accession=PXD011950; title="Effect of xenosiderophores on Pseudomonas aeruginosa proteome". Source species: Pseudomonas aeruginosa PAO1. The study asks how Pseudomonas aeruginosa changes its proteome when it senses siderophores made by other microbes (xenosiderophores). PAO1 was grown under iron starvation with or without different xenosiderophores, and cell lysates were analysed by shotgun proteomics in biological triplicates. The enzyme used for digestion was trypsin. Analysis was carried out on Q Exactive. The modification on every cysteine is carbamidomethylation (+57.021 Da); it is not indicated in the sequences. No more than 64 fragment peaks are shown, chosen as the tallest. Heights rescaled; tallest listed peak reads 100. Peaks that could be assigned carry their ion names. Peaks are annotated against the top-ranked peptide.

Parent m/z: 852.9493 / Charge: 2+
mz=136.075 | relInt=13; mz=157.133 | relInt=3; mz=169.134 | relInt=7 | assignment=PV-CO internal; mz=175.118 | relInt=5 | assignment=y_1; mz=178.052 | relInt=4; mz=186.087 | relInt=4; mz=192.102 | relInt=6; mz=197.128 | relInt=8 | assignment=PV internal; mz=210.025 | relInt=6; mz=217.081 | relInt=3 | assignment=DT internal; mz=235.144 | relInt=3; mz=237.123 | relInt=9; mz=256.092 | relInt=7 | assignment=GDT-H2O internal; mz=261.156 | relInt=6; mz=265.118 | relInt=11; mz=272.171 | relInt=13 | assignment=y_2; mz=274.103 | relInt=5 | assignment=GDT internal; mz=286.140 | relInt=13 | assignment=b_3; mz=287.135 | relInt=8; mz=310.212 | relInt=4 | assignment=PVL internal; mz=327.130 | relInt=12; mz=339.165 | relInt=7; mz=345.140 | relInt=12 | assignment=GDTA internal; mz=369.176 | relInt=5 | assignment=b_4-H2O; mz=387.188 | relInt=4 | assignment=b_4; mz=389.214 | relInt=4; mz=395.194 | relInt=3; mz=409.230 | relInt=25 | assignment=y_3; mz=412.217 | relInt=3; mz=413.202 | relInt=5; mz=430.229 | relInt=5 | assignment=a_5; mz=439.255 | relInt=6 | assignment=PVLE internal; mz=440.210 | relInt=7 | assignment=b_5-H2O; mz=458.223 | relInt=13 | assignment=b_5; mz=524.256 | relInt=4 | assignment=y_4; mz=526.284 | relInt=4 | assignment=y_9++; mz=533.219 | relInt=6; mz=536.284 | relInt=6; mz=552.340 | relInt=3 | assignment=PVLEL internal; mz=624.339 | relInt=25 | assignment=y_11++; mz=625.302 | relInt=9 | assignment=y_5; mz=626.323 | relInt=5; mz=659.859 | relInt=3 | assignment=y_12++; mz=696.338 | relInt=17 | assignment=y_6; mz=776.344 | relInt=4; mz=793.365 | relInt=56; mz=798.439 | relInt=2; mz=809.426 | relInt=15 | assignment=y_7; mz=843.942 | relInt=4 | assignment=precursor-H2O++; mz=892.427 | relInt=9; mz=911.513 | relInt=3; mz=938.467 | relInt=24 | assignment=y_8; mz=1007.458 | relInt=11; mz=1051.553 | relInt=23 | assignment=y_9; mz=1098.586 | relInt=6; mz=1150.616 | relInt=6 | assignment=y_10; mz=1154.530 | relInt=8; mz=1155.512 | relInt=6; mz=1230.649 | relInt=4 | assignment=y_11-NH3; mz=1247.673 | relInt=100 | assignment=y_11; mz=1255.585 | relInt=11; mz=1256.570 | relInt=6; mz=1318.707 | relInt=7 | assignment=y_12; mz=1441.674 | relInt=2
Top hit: LGDTAPVLELATDHPR (0.99)
Modified residues: none; Molecular formula: C74H121N21O25; Theoretical neutral mass: 1703.8842 Da; Precursor error: -0.1 ppm; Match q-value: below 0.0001; From protein: PvdL (pvdL, Q9I157); Species: Pseudomonas aeruginosa